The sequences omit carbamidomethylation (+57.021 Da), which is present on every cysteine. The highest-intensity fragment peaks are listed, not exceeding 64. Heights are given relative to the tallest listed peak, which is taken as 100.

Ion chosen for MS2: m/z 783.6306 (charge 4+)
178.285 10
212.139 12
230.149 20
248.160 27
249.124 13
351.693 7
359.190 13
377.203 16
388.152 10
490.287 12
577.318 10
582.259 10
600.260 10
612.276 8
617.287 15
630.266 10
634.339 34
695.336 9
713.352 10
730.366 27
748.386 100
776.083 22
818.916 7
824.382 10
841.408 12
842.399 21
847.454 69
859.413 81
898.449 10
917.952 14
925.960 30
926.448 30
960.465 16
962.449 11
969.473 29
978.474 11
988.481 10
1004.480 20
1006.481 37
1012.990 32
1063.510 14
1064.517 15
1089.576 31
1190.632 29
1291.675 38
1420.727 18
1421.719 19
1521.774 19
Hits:
1. TKSENGLEFTSSGSANTETTK(+114.04)VNGSLETK, probability 99%
Mods: a diglycine remnant of ubiquitin on K21
Elemental formula: C128H211N37O54
Precursor error: +1.0 ppm
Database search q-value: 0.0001
From protein: Non-selective voltage-gated ion channel VDAC1 (Vdac1, Q60932)
Species: Mus musculus
Stretches of unproven order: T1-K2, S3-G6, G13-N16, T28-K29
Peak labels:
mz,ion
212.139,b2-H2O
230.149,b2
248.160,y2
249.124,FT internal
359.190,y3-H2O
377.203,y3
490.287,y4
577.318,y5
600.260,b6-NH3
617.287,b6
634.339,y6
713.352,b7-NH3
730.366,b7
748.386,y7
841.408,b8-H2O
847.454,y8
859.413,b8
925.960,y17²⁺
960.465,y18-H2O²⁺
969.473,y18²⁺
988.481,b9-H2O
1004.480,y19-NH3²⁺
1006.481,b9
1012.990,y19²⁺
1063.510,y20²⁺
1089.576,y9
1190.632,y10
1291.675,y11
1420.727,y12
1421.719,y12 isotope
1521.774,y13

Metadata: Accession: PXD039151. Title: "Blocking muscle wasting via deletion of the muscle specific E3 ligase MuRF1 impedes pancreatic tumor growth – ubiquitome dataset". The sample is from Mus musculus. Experimental condition: material: tibialis anterior muscle (pooled); extract: diGly (K-ε-GG) ubiquitin remnant peptide enrichment. Digestion enzyme: trypsin. The mass spectrometer used was Orbitrap Fusion Lumos, with HCD as the fragmentation method.